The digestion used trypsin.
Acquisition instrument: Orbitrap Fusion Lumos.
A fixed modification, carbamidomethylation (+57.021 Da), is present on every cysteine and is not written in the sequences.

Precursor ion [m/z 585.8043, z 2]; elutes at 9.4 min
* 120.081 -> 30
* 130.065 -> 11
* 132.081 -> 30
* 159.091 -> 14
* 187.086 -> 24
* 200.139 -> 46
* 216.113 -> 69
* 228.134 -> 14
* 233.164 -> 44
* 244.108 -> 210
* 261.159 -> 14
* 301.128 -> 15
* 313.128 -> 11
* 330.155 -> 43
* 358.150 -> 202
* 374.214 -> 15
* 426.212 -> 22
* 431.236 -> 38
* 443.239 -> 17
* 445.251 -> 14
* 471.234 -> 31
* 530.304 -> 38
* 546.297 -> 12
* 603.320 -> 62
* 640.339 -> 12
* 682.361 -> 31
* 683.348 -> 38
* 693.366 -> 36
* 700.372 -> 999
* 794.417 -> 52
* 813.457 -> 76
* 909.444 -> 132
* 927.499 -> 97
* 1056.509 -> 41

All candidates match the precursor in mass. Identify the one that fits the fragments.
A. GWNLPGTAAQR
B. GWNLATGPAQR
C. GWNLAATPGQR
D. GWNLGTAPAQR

The answer is A, GWNLPGTAAQR.

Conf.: secure, 99%
Labelled peaks: 374.214 y3, 445.251 y4, 546.297 y5, 603.320 y6, 700.372 y7, 813.457 y8, 927.499 y9, 244.108 b2, 358.150 b3, 471.234 b4, 682.361 y7-H2O, 683.348 y7-NH3, 216.113 a2, 330.155 a3, 443.239 a4, 200.139 internal-NL-CO, 228.134 internal-NL, 301.128 internal-WN, 159.091 immonium W